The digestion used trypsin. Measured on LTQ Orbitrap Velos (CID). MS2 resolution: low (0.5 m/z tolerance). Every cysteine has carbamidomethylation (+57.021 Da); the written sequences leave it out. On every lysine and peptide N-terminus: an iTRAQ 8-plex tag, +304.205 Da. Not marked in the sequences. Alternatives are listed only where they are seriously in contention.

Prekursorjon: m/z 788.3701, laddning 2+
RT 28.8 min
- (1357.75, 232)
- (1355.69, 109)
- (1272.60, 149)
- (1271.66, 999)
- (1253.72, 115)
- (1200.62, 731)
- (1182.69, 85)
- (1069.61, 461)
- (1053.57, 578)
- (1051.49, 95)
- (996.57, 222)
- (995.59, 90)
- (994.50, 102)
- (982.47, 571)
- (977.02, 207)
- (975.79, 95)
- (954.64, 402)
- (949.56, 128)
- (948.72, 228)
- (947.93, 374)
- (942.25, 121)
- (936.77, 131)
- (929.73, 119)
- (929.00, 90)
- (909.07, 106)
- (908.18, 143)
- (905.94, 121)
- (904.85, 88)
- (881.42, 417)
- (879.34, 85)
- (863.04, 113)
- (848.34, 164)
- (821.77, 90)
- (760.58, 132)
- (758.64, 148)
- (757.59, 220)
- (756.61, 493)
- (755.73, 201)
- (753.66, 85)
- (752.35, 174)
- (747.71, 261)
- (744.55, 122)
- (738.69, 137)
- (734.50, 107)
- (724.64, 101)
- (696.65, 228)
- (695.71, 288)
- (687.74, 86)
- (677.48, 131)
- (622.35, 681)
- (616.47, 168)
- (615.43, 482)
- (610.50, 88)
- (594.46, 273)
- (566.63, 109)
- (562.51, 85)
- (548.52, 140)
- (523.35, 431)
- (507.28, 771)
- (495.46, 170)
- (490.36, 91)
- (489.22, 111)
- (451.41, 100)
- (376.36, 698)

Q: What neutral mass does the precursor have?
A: By the relation M = (m/z − 1.00728) × 2, M is 1574.726 Da.

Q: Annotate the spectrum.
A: 376.36 -> b1 | 495.46 -> a2 | 507.28 -> y4 | 523.35 -> b2 | 594.46 -> b3 | 622.35 -> y5 | 677.48 -> b4-H2O | 734.50 -> b5-H2O | 881.42 -> y8 | 954.64 -> b7 | 982.47 -> y9 | 1053.57 -> y10 | 1069.61 -> b8 | 1200.62 -> y11

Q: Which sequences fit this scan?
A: {"AFATGSDDATCR": "high"}

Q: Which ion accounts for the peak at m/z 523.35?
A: m/z 523.35, ion b2, the first 2 residues (AF), charge 1+.